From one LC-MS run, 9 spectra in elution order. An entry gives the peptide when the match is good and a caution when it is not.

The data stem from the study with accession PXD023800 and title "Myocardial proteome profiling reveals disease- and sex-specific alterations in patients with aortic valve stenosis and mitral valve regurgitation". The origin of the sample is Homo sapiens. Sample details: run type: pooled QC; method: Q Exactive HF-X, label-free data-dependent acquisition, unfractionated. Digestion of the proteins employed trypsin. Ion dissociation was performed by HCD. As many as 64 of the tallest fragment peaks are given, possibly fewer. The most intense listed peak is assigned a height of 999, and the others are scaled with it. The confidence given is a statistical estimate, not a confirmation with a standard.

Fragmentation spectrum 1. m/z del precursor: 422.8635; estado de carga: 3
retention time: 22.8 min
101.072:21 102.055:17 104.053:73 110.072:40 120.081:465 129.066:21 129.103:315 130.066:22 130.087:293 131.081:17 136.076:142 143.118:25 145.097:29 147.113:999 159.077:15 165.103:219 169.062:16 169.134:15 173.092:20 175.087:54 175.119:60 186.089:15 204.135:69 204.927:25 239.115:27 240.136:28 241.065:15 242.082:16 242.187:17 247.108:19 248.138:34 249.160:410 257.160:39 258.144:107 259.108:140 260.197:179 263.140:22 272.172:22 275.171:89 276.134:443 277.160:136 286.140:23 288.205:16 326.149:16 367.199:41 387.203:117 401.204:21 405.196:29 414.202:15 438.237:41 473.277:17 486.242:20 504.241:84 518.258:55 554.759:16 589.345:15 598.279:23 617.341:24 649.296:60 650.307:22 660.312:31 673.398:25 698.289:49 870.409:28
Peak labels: 102.055: immonium E, 110.072: immonium H, 129.103: y(1)-18, 130.087: y(1)-17, 131.081: a(2), 136.076: immonium Y, 147.113: y(1), 159.077: b(2), 204.135: y(2), 326.149: internal-STH, 367.199: y(3), 438.237: y(4), 554.759: y(9)^2, 598.279: y(10)^2, 870.409: y(7)
Suggested sequence: ASTHETW[Oxidation]AYGK, more likely than not

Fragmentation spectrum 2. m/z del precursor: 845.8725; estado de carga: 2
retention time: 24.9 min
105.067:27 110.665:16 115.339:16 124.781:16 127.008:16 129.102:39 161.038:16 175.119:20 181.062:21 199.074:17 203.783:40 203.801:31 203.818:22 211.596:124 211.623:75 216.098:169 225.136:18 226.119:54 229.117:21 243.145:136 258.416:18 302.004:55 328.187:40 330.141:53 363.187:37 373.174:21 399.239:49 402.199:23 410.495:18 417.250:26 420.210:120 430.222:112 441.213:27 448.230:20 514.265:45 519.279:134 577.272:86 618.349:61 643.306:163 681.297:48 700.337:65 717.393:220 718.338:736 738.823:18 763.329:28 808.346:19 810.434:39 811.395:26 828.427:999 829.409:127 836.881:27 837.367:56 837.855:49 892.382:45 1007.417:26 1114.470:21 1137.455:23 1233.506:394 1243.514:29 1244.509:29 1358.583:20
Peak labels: 175.119: y(1), 199.074: b(2)-17, 216.098: b(2), 330.141: b(3), 430.222: y(3)-18, 441.213: b(4)-17, 448.230: y(3), 577.272: y(4), 681.297: y(11)^2, 763.329: y(6), 837.367: precursor-17^2, 892.382: y(7), 1007.417: y(8), 1114.470: b(10), 1233.506: y(10), 1243.514: b(11), 1244.509: b(11)+i
Suggested sequence: SQNKPEDEADEW[Oxidation]AR, more likely than not

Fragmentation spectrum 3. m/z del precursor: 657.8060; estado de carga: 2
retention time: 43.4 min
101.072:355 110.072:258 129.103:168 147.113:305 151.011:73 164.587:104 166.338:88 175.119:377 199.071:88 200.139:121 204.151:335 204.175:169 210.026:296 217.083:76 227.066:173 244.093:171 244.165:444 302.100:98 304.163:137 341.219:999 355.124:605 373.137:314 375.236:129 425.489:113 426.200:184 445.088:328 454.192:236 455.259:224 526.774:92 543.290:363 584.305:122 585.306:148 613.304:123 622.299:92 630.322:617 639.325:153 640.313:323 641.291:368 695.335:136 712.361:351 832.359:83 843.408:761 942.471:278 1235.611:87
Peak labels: 101.072: immonium Q, 129.103: y(1)-18, 147.113: y(1), 217.083: a(2), 227.066: b(2)-18, 244.093: internal-DQ, 244.165: y(2), 341.219: y(3), 355.124: b(3)-18, 373.137: b(3), 454.192: b(4)-18, 455.259: y(4), 584.305: y(5), 695.335: y(6)-17, 712.361: y(6), 843.408: y(7), 942.471: y(8)
Suggested sequence: EDQVMQQ[Deamidated]NPPK, highly likely; EDQVMQQN[Deamidated]PPK, less likely
The fragments leave the site open.
Chemical formula: C54H87N15O21S
Organism: Homo sapiens
Stretches of unproven order: E1-Q3

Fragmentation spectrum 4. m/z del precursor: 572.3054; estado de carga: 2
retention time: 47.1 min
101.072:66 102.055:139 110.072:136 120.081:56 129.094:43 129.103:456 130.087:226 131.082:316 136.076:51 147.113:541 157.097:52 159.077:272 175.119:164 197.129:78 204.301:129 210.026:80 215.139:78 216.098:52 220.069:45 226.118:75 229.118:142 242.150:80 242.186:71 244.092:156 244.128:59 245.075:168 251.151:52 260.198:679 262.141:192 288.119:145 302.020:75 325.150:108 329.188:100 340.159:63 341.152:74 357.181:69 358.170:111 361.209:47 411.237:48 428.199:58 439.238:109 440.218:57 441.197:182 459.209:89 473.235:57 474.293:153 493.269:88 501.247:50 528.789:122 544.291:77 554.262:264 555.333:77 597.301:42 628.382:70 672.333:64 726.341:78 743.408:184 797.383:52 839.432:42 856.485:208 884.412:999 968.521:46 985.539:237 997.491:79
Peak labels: 102.055: immonium E, 129.103: y(1)-18, 130.087: y(1)-17, 131.082: a(2), 147.113: y(1), 159.077: b(2), 229.118: internal-LD, 242.186: y(2)-18, 260.198: y(2), 288.119: b(3), 493.269: y(8)^2, 528.789: y(9)^2, 628.382: y(5), 672.333: b(6), 743.408: y(6), 856.485: y(7), 884.412: b(8), 985.539: y(8), 997.491: b(9)
Suggested sequence: SAELDRPDIK, almost certain
Chemical formula: C48H82N14O18
Organism: Homo sapiens
Stretches of unproven order: P7-D8

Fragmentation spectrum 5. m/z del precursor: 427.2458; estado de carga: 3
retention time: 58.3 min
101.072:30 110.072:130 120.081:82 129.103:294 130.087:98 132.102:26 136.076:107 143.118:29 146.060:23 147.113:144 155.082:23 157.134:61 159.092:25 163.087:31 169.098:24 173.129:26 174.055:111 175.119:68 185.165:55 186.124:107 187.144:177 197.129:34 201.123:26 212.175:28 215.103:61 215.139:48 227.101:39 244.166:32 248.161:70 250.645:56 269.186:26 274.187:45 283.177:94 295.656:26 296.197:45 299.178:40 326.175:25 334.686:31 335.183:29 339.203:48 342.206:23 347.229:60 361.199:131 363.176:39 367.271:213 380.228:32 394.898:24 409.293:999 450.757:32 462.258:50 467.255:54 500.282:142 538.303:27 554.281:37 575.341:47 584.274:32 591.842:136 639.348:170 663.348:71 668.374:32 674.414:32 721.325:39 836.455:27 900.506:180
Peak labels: 129.103: y(1)-18, 130.087: y(1)-17, 147.113: y(1), 248.161: y(2), 347.229: y(3), 380.228: b(4), 394.898: y(11)^3, 450.757: y(8)^2, 462.258: y(4), 467.255: b(9)^2, 575.341: y(5), 591.842: y(11)^2, 674.414: y(6), 900.506: y(8)
Suggested sequence: PPGKPEVIDVTK, almost certain
Chemical formula: C58H98N14O18
Organism: Homo sapiens
Stretches of unproven order: P2-K4, P5-E6

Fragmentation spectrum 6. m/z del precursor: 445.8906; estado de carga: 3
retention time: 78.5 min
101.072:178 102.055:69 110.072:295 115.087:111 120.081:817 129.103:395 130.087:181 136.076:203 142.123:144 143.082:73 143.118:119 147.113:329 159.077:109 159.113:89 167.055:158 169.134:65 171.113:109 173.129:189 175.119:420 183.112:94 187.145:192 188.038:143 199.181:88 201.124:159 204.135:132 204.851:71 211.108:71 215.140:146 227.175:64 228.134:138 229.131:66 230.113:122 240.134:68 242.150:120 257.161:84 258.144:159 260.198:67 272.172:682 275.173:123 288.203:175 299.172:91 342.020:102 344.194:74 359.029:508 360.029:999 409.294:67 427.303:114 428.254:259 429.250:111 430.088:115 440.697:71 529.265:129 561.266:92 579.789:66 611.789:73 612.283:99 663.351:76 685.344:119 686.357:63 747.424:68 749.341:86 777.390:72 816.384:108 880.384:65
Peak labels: 110.072: immonium H, 129.103: y(1)-18, 130.087: y(1)-17, 136.076: immonium Y, 147.113: y(1), 187.145: a(2), 215.140: b(2), 440.697: y(7)^2, 561.266: y(10)^2, 611.789: y(11)^2, 612.283: y(5), 749.341: y(6), 880.384: y(7)
Suggested sequence: LTGAIMHYGNMK, about even; LTGAIMHFGNM[Oxidation]K, about even

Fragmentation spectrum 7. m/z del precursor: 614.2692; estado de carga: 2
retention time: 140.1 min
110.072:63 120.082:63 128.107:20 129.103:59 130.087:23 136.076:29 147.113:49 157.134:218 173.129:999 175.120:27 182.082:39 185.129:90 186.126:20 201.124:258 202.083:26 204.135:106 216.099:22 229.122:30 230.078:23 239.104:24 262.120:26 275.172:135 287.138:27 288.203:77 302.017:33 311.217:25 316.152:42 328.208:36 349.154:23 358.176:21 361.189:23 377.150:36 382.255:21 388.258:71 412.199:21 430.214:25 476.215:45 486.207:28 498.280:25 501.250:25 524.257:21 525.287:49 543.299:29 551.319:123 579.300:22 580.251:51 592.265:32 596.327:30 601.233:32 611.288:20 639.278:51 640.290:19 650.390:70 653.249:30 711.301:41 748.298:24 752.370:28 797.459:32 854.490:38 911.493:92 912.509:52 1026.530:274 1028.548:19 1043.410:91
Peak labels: 110.072: immonium H, 120.082: immonium F, 136.076: immonium Y, 157.134: a(2), 182.082: y(1), 185.129: b(2), 239.104: y(2), 580.251: y(5), 711.301: y(6), 1043.410: y(9)
Suggested sequence: ALSNMMHFGGY, more likely than not

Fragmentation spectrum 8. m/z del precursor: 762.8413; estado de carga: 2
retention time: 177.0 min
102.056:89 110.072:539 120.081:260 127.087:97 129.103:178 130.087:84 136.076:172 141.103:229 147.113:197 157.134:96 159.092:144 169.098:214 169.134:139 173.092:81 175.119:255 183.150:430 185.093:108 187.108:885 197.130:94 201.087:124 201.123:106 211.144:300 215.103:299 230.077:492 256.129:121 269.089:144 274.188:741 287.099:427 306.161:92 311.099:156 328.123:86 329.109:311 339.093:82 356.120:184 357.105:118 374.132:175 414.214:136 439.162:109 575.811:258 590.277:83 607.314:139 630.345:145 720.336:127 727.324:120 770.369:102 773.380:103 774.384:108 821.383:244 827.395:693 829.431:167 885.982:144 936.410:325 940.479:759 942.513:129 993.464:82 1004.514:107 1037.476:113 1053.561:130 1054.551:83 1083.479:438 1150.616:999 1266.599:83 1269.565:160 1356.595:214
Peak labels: 102.056: immonium E, 120.081: immonium F, 141.103: a(2), 159.092: immonium W, 169.098: b(2), 175.119: y(1), 256.129: b(3), 306.161: y(2), 720.336: y(6), 727.324: y(12)^2, 821.383: y(7), 936.410: y(8), 1083.479: y(9), 1269.565: y(10), 1356.595: y(11)
Suggested sequence: APSWFDTGLS[Formyl]EMR, highly likely
Chemical formula: C67H97N17O22S
Organism: Homo sapiens
Stretches of unproven order: G8-E11

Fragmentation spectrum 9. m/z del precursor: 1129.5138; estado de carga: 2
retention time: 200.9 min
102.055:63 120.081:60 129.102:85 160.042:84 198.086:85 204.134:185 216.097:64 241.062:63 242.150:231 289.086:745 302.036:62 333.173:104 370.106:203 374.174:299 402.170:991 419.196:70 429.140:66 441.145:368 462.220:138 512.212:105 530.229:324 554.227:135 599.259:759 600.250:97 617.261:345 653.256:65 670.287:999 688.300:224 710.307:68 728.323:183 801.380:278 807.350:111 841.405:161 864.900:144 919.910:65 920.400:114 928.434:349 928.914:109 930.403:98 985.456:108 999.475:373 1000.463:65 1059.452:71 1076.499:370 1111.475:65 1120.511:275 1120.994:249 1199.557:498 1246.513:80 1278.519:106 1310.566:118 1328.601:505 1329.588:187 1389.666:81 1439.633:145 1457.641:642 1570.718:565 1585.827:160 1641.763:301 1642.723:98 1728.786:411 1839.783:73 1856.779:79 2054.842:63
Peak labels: 102.055: immonium E, 129.102: y(1)-18, 160.042: b(1), 198.086: internal-QS-18, 204.134: y(2), 216.097: internal-QS, 242.150: internal-LQ, 289.086: b(2), 333.173: y(3), 374.174: a(3), 402.170: b(3), 462.220: y(4), 512.212: b(4)-18, 530.229: b(4), 617.261: b(5), 670.287: b(6)-18, 688.300: b(6), 710.307: y(6)-18, 728.323: y(6), 801.380: b(7), 841.405: y(7), 864.900: y(16)^2, 928.434: y(8), 999.475: y(9), 1120.511: precursor-18^2, 1120.994: precursor-17^2, 1199.557: y(11), 1328.601: y(12), 1439.633: y(13)-18, 1457.641: y(13), 1570.718: y(14), 1641.763: y(15), 1642.723: b(15)-17, 1728.786: y(16)
Suggested sequence: [Formyl]-MELQSALEEAEASLEHEEGK, highly likely
Chemical formula: C93H148N24O39S
Organism: Homo sapiens
Stretches of unproven order: A10-E11, E15-H16, G19-K20